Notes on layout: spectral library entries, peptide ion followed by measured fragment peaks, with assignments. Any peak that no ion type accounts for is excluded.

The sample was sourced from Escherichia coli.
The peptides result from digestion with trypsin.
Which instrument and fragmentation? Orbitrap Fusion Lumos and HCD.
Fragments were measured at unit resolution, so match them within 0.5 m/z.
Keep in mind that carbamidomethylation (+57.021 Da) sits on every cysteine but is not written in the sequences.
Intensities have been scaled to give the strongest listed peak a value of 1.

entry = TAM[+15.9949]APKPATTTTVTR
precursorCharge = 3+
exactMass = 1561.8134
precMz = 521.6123
#peak_mz  RelativeIntensity  Annotation
145.20  0.74  a2
155.13  0.09  b2-18
173.22  0.43  b2
175.27  0.25  y1
276.22  0.15  y2
320.20  0.17  b3
375.26  0.31  y3
391.25  0.09  b4
465.41  0.18  y9-18(2+)
474.18  0.18  y9(2+)
476.29  0.66  y4
477.31  0.21  y4 M+1
538.44  0.15  y10(2+)
577.32  0.60  y5
578.29  0.22  y5 M+1
586.83  0.14  y11(2+)
622.52  0.16  y12(2+)
678.32  0.41  y6
679.35  0.15  y6 M+1
696.08  0.34  y13(2+)
779.40  0.21  y7
780.43  0.10  y7 M+1
850.38  0.13  y8
885.47  0.08  b9
947.47  1.00  y9
948.44  0.52  y9 M+1
1172.62  0.10  y11
Reliability: 99%

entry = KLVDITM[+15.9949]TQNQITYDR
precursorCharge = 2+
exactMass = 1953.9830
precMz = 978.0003
#peak_mz  RelativeIntensity  Annotation
136.12  0.20  immonium Y
175.22  1.00  y1
214.26  0.34  a2
224.21  0.28  b2-18
242.25  0.32  b2
290.15  0.19  y2
313.25  0.31  a3
323.21  0.36  b3-18
341.23  0.49  b3
428.23  0.21  a4
438.27  0.27  b4-18
439.29  0.29  b4-17
453.21  0.39  y3
456.27  0.59  b4
541.30  0.34  a5
554.27  0.61  y4
555.26  0.22  y4 M+1
569.34  0.34  b5
667.28  0.30  y5
777.38  0.27  y6-18
795.39  0.19  y6
909.51  0.31  y7
1037.41  0.32  y8
1038.43  0.24  y8 M+1
1138.50  0.50  y9
1139.50  0.35  y9 M+1
Reliability: 99%

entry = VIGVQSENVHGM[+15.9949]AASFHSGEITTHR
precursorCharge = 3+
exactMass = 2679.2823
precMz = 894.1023
#peak_mz  RelativeIntensity  Annotation
110.21  0.15  immonium H
175.17  0.78  y1
185.22  1.00  a2
213.23  0.40  b2
270.21  0.66  b3
341.30  0.21  a4
407.23  0.26  y7(2+)
413.23  0.13  y3
514.31  0.20  y4
519.39  0.22  y9(2+)
627.34  0.20  y5
809.65  0.16  y15(2+)
813.44  0.28  y7
814.39  0.13  y7 M+1
900.43  0.64  y8
901.37  0.25  y8 M+1
1037.48  0.26  y9
1038.48  0.19  y9 M+1
1092.66  0.15  y20(2+)
1234.77  0.14  y23(2+)
1271.53  0.15  y11
Reliability: 99%

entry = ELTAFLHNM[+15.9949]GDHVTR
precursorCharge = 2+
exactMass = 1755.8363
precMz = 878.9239
#peak_mz  RelativeIntensity  Annotation
110.24  0.23  immonium H
175.11  0.63  y1
215.14  0.51  a2
225.19  0.19  b2-18
243.22  0.31  b2
276.26  0.21  y2
326.19  0.48  b3-18
344.23  0.24  b3
397.18  0.43  b4-18
415.26  0.25  b4
512.28  1.00  y4
513.28  0.35  y4 M+1
610.27  0.22  y5-17
627.44  0.37  y5
945.46  0.38  y8
Reliability: 99%